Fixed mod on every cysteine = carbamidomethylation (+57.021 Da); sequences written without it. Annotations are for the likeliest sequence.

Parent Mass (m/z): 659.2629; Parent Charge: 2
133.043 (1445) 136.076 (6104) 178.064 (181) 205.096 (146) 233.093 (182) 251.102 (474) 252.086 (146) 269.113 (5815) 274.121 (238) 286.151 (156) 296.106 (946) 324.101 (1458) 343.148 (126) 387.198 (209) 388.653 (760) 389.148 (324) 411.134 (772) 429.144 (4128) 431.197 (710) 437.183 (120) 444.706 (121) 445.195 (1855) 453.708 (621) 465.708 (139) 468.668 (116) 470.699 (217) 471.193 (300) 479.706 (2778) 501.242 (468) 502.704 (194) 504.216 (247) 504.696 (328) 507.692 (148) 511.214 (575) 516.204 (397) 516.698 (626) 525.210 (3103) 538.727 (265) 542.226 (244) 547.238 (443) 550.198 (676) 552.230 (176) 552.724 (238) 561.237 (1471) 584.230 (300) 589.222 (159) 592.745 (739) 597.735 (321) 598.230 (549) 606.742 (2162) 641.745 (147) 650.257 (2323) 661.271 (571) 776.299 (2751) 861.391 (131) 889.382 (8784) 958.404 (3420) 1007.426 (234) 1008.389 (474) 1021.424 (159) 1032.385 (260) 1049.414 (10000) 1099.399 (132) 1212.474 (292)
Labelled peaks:
- 269.113: y2 +YS
- 429.144: y3 +C
- 542.226: y4 +I
- 286.151: b2 +RE
- 387.198: b3 +T
- 501.242: b4 +N
- 661.271: b5 +C
- 776.299: b6 +D
- 388.653: b6++
- 889.382: b7 +I
- 445.195: b7++
- 1049.414: b8 +C
- 525.210: b8++
- 1212.474: b9 +Y
- 606.742: b9++
- 251.102: y2-H2O
- 411.134: y3-H2O
- 516.204: b8-H2O++
- 516.698: b8-NH3++
- 597.735: b9-H2O++
- 598.230: b9-NH3++
- 861.391: a7
- 1021.424: a8
- 650.257: precursor-H2O++
- 274.121: internal-IC
- 296.106: internal-CY-CO
- 324.101: internal-CY
- 389.148: internal-CDI
- 437.183: internal-ICY
- 133.043: imm. C(cam)
- 136.076: imm. Y
Putative peptide: RETNCDICYS (99%)
Chemical formula: C51H80N16O21S2; Precursor error: -1.0 ppm; Share of listed intensity explained: 78%; Bond coverage: 8 of 9

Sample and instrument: Fragmentation = HCD. Source: synthetic peptides.